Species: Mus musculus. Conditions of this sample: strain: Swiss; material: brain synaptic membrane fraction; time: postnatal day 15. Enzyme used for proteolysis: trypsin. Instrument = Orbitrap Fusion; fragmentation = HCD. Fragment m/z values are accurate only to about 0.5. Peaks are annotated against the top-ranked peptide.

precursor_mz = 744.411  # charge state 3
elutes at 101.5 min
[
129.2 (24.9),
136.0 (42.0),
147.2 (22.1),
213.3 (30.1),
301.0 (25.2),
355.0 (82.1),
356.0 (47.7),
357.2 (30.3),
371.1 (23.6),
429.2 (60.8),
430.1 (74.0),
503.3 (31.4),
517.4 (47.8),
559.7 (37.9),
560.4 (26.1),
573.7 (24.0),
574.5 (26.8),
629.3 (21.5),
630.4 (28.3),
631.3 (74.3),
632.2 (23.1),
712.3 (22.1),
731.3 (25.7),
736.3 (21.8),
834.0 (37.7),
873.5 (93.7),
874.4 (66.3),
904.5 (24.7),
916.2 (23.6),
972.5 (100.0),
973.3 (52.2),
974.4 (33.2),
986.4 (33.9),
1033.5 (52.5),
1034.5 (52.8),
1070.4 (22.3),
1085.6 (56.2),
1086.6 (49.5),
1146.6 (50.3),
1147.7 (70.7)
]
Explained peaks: {"y1 +K": 147.2, "y4 +DQL": 503.3, "y5 +Q": 631.3, "y7 +EL": 873.5, "y8 +V": 972.5, "y9 +I": 1085.6, "b8": 1033.5, "b8 2+": 517.4, "b9 +I": 1146.6, "b9 2+": 573.7, "b10 2+ +I": 630.4, "b16 2+": 986.4, "y1-H2O": 129.2, "b6 2+ or b3": 371.1, "imm Y": 136.0, "y5 13C": 632.2, "y7 13C": 874.4, "y8 13C": 973.3}
Proposed peptide: LEKEQLEYIIVELQDQLK, confident
Intensity explained: 50% | Backbone bonds with an ion: 8 of 17 | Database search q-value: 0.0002 | Protein match: RUN domain-containing protein 3B (Rundc3b, Q6PDC0) | Taxon: Mus musculus | Neutral mass: 2230.211 Da | Order not fixed by the main ion series: L1-Y8, E12-L13, D15-Q16